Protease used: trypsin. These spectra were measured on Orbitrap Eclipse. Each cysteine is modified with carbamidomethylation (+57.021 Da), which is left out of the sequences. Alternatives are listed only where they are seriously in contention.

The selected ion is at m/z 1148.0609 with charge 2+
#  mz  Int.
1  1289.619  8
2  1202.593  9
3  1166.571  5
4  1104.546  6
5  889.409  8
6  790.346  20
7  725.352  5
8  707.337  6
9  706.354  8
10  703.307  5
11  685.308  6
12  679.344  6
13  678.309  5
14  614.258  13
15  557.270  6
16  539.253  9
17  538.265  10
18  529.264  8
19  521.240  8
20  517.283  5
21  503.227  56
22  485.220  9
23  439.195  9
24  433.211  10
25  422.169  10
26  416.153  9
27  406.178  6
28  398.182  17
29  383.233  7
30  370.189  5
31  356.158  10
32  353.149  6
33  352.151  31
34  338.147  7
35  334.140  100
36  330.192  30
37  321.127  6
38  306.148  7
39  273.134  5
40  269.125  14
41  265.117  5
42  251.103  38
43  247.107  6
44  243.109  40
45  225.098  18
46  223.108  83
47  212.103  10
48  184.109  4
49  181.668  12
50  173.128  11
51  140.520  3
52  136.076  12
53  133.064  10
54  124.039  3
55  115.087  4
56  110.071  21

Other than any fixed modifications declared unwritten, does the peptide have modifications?
No modifications to list.

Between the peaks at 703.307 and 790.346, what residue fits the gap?
A gap of 87.039 fits serine (S), residue mass 87.032.

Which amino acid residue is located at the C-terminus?
Serine, written S.

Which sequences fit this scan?
SYTVPNGSTVSVTLVSAEPYHS (high)

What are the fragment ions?
ion	m/z
Imm-H	110.071
Imm-Y	136.076
internal PN-CO	184.109
internal PN	212.103
a2	223.108
y2-H2O	225.098
y2	243.109
internal YT-H2O	247.107
b2	251.103
internal YT	265.117
internal PNG	269.125
b3-H2O	334.140
b3	352.151
internal PNGS	356.158
internal PYH	398.182
y3	406.178
b4-H2O	433.211
y4-H2O	485.220
y4	503.227
y5-H2O	614.258
y6	703.307
y7	790.346
y8	889.409
y21++	1104.546

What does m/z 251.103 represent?
The peak at m/z 251.103 belongs to b2, i.e. the first 2 residues (SY), charge 1+.

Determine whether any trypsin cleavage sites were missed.
Missed cleavages: none.

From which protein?
Transcription elongation factor GreA (greA, P9WMT9), residues 143 to 164.

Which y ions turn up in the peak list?
y2, y3, y4, y6, y7, y8 and y21.